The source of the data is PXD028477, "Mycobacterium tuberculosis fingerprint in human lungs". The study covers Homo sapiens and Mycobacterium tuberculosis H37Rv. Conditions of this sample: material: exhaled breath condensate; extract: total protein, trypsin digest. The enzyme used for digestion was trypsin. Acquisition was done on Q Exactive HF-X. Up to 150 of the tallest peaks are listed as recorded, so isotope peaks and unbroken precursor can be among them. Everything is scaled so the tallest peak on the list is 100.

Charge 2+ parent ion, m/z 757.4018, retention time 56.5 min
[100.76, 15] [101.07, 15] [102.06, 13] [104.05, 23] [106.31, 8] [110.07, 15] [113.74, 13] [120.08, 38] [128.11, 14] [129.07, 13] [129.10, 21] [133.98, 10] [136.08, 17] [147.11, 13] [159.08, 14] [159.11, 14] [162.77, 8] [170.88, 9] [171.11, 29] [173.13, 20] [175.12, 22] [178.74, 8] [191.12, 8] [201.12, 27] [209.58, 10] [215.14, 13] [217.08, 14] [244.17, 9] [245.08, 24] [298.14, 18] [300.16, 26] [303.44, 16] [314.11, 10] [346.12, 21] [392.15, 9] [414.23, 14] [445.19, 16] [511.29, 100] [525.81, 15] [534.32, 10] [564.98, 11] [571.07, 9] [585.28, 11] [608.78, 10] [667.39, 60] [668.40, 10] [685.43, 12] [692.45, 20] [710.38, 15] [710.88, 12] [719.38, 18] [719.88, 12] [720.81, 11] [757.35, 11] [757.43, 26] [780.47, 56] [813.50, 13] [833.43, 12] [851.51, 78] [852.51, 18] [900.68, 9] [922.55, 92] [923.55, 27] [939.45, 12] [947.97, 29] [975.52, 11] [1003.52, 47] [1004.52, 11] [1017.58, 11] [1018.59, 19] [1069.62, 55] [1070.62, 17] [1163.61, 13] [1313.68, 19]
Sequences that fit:
1. VTDEFAALRPPGQL | secure
Elemental formula: C68H108N18O21 | Calculated mass: 1512.7936 Da | Precursor error: -3.0 ppm | Explained intensity: 57% | Backbone bonds with an ion: 8 of 13 | Source protein: Conserved protein (Rv1593c, O06597) | Location: 223-236 | Species: Mycobacterium tuberculosis
Peaks accounted for: imm. Q = 101.07 | imm. E = 102.06 | imm. F = 120.08 | a2 = 173.13 | b2 = 201.12 | TD internal = 217.08 | DE internal = 245.08 | b3-H2O = 298.14 | y3-NH3 = 300.16 | TDE internal = 346.12 | DEF internal = 392.15 | y4 = 414.23 | b4 = 445.19 | y5 = 511.29 | y6 = 667.39 | y6 iso1 = 668.40 | y7 = 780.47 | y8 = 851.51 | y8 iso1 = 852.51 | y9 = 922.55 | y9 iso1 = 923.55 | a9 = 975.52 | b9 = 1003.52 | b9 iso1 = 1004.52 | y10 = 1069.62 | y10 iso1 = 1070.62 | y12 = 1313.68